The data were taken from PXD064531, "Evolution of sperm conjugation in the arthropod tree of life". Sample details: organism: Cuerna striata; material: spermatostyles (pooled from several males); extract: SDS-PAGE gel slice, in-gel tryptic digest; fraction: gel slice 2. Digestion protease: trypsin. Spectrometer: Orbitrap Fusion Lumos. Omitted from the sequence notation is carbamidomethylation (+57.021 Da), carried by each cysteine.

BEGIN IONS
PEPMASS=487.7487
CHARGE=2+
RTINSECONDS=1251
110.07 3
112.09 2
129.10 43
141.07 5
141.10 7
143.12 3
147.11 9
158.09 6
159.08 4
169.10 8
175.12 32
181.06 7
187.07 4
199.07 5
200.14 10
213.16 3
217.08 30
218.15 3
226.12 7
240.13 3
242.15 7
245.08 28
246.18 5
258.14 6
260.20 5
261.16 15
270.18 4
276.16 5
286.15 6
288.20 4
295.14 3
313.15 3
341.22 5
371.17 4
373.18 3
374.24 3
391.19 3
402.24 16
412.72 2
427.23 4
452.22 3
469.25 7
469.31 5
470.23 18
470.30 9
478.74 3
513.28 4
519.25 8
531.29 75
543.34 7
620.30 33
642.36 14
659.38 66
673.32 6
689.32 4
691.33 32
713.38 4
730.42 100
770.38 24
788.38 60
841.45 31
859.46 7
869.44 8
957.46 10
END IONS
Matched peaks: 175.12 [y(1) +R] | 288.20 [y(2) +I] | 402.24 [y(3) +N] | 531.29 [y(4) +E] | 659.38 [y(5) +K] | 730.42 [y(6) +A] | 859.46 [y(7) +E] | 245.08 [b(2) +DE] | 158.09 [y(1)-NH3] | 513.28 [y(4)-H2O] | 642.36 [y(5)-NH3] | 713.38 [y(6)-NH3] | 841.45 [y(7)-H2O] | 217.08 [a(2)] | 478.74 [precursor-H2O^2] | 200.14 [int. AK] | 240.13 [int. KE-H2O] | 258.14 [int. KE] | 112.09 [Imm-R-NH3]
Top hit: DEAKENIR
Chance of being right: 0.99
PTMs: none; Elemental formula: C39H67N13O16; Monoisotopic mass: 973.4829 Da; Error: -0.0 ppm; Share of listed intensity explained: 51%; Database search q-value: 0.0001; Neutral mass: 973.483 Da
Likely co-fragmented peptide: ADPATQTDR/2 at m/z 487.73, with 187.07 [b(2)] | 391.19 [y(3)] | 519.25 [y(4)] | 620.30 [y(5)] | 691.33 [y(6)]